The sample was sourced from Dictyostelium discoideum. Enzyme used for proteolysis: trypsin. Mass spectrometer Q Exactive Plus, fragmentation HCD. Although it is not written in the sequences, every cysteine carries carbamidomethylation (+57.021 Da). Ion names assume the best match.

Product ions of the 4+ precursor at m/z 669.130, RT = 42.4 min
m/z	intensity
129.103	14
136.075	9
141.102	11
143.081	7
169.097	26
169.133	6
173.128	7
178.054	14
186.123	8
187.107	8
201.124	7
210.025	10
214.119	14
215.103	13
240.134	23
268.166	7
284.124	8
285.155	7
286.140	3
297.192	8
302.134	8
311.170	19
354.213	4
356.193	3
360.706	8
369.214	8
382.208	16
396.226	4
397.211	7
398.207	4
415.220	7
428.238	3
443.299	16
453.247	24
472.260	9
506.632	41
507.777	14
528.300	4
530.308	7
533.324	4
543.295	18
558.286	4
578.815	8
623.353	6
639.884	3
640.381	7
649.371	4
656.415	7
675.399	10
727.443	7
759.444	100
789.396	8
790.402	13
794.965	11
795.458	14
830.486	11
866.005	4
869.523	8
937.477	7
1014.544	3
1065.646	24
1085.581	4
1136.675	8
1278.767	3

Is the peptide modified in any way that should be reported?
The answer is no.

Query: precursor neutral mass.
2672.491 Da, found by subtracting 1.00728 from the m/z and multiplying the difference by 4.

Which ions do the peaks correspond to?
443.299 [y4]; 656.415 [y7 +AAA]; 727.443 [y8 +A]; 869.523 [y10 +AA]; 1065.646 [y12 +PV]; 533.324 [y12++]; 1136.675 [y13 +A]; 1278.767 [y15 +AA]; 639.884 [y15++]; 675.399 [y16++ +A]; 759.444 [y18++ +PA]; 506.632 [y18+++]; 794.965 [y19++ +A]; 530.308 [y19+++]; 830.486 [y20++ +A]; 866.005 [y21++ +A]; 215.103 [b2 +VD]; 302.134 [b3 +S]; 415.220 [b4 +I]; 528.300 [b5 +L]; 1014.544 [b11]; 1085.581 [b12 +A]; 129.103 [y1-H2O]; 284.124 [b3-H2O]; 397.211 [b4-H2O]; 187.107 [a2]; 141.102 [AP-CO internal]; 143.081 [AA internal]; 169.097 [AP internal]; 173.128 [SI-CO internal]; 201.124 [SI internal]; 214.119 [AAA internal]; 240.134 [AAP internal]; 268.166 [APV internal]; 285.155 [AAAA internal]; 297.192 [PAK internal]; 311.170 [AAAP internal]; 382.208 [PAAAA internal]; 453.247 [PAAAAA internal]

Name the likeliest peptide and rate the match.
1) VDSILSVSAAAAAPAAAAAPVAAAAAAPAKK [99%]

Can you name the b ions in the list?
b2, b3, b4, b5, b11 and b12.